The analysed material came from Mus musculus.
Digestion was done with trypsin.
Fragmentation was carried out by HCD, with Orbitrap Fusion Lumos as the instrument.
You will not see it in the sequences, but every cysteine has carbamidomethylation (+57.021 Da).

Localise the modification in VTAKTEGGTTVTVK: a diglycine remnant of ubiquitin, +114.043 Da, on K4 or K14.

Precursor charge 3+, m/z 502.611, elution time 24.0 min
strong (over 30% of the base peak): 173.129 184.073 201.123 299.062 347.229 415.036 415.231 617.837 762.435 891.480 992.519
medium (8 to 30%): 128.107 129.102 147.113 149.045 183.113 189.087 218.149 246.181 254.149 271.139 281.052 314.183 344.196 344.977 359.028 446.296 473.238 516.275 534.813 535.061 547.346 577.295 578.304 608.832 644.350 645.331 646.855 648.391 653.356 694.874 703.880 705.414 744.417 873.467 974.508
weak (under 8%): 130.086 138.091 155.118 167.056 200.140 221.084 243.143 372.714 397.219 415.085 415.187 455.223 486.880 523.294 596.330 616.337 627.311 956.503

Checked against y3 at 347.229, y9 at 891.480 and y10 at 992.519: K4 fits, no fit for K14. With the modification at K4, the peptide reads VTAK[GG]TEGGTTVTVK.

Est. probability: 0.99
Fragment ions: 762.435 = y8; 992.519 = y10; 173.129 = a2; 201.123 = b2; 891.480 = y9; 415.231 = internal TAK[GG]; 617.837 = y11^2; 347.229 = y3; 547.346 = y5; 974.508 = y10-H2O; 314.183 = internal AK[GG]; 129.102 = y1-H2O; 705.414 = y7; 703.880 = y13^2; 147.113 = y1; 653.356 = y12^2; 644.350 = y12-H2O^2; 183.113 = b2-H2O; 744.417 = y8-H2O; 694.874 = y13-H2O^2; 446.296 = y4; 608.832 = y11-H2O^2; 873.467 = y9-H2O; 246.181 = y2; 648.391 = y6; 516.275 = internal TAK[GG]T; 473.238 = internal K[GG]TE; 254.149 = b3-H2O; 130.086 = y1-NH3; 372.714 = y8-H2O^2; 397.219 = internal TAK[GG]-H2O; 455.223 = internal K[GG]TE-H2O